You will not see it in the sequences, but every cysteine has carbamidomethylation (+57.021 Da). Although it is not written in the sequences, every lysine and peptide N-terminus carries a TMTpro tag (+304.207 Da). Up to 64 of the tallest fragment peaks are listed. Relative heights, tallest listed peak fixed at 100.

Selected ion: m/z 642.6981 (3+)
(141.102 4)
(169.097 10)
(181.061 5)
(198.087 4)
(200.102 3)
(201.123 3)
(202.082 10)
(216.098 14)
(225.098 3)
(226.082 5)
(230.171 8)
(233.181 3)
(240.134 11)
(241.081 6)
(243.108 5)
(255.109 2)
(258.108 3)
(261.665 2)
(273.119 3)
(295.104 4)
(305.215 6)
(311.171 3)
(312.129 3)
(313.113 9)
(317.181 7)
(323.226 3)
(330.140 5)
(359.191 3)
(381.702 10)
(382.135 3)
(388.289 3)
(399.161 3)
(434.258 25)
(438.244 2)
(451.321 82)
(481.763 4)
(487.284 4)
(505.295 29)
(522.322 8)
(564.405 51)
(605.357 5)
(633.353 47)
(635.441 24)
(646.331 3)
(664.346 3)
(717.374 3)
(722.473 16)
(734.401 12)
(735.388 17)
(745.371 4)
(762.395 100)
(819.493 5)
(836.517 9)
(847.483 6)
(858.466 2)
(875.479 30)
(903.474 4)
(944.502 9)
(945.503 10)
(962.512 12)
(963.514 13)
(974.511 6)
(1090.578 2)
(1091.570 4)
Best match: EAQELSQNSAIK (confidence 0.99)
Mods: only the fixed ones | Formula: C70[13C]14H142N18[15N]4O28 | Theoretical neutral mass: 1925.0715 Da | Precursor error: +0.5 ppm | Explained intensity: 77% | Bond coverage: 11 of 11 | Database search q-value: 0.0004 | Precursor neutral mass: 1925.072 Da
Fragment ions: internal SQ-18 at 198.087, internal AQ at 200.102, internal LS at 201.123, internal NS at 202.082, internal SQ at 216.098, internal QN at 243.108, internal NSA-18 at 255.109, internal QE at 258.108, internal NSA at 273.119, whole tag at 305.215, internal SQN-18 at 312.129, internal SQN at 330.140, b1 at 434.258, y1 at 451.321, b2-18 at 487.284, b2 at 505.295, y2 at 564.405, a3 at 605.357, b3 at 633.353, y3 at 635.441, y4 at 722.473, a4 at 734.401, b4-17 at 745.371, b4 at 762.395, y5-17 at 819.493, y5 at 836.517, a5 at 847.483, b5 at 875.479, b6-18 at 944.502, b6-18+i at 945.503, b6 at 962.512, b6+i at 963.514, b7 at 1090.578

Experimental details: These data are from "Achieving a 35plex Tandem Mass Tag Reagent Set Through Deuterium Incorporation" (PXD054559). The analysed material came from Homo sapiens. Experimental condition: material: cells. Proteolysis was carried out with trypsin. Note that fragmentation was by HCD.